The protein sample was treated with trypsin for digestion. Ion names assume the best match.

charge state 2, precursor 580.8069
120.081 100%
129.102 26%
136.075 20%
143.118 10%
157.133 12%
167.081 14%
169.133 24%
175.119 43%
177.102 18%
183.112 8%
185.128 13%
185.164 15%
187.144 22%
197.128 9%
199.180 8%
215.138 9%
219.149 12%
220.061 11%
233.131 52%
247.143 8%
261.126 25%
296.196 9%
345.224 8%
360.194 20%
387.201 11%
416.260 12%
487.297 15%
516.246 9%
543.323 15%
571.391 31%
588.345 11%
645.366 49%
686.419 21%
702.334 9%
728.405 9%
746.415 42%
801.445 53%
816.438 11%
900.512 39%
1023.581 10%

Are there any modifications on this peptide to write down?
Yes. Reportable: cyclisation to pyroglutamate on the N-terminus.

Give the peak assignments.
y1 = 175.119, y3 = 345.224, y4 = 416.260, y5 = 487.297, y6 = 588.345, y7 = 645.366, y8 = 746.415, b5 = 516.246, y8-H2O = 728.405, a2 = 183.112, Imm-F = 120.081

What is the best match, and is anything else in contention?
- (-17.03)-QVGFTGTAAGLR - 0.99
Apparently also in the isolation window: M(+15.99)LVDDGILLR/2 at m/z 580.82, with b2 = 261.126, b3 = 360.194, y5 = 571.391, y6 = 686.419, y7 = 801.445, y8 = 900.512